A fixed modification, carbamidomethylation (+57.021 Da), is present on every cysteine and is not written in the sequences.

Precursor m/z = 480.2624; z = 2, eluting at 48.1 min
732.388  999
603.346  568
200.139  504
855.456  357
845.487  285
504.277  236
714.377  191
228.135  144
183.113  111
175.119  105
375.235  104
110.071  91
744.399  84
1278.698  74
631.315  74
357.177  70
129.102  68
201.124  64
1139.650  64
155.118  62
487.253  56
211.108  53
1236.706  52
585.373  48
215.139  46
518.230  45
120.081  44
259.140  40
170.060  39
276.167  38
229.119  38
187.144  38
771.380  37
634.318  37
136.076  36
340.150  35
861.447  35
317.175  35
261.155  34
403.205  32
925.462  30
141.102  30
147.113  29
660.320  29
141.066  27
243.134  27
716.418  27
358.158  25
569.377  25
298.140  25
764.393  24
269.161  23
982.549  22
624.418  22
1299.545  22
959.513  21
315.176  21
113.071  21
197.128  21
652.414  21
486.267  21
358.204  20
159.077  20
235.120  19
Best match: NLEVEVTR (very high)
Mods: none
Formula: C40H70N12O15
Cleavages seen: 6 of 7
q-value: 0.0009
Precursor neutral mass: 958.510 Da
Residues whose order the peaks leave open: N1-L2
Fragment assignments: 732.39 = y6, 603.35 = y5, 200.14 = a2, 504.28 = y4, 714.38 = y6-H2O, 228.14 = b2, 183.11 = internal VT-H2O, 175.12 = y1, 375.24 = y3, 357.18 = b3, 201.12 = internal VT, 487.25 = y4-NH3, 211.11 = b2-NH3, 259.14 = y2-NH3, 276.17 = y2, 229.12 = internal EV, 340.15 = b3-NH3, 243.13 = internal LE, 358.16 = internal EVE, 959.51 = parent, 486.27 = y4-H2O, 358.20 = y3-NH3
Looks chimeric with: ITIIDNGGR, 2+, precursor 479.77. Ions: 215.14 = b2, 403.21 = y4, 518.23 = y5, 631.32 = y6, 744.40 = y7

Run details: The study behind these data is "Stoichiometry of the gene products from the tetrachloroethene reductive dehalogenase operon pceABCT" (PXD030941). Enzyme used for proteolysis: trypsin. Acquisition was done on Orbitrap Exploris 480.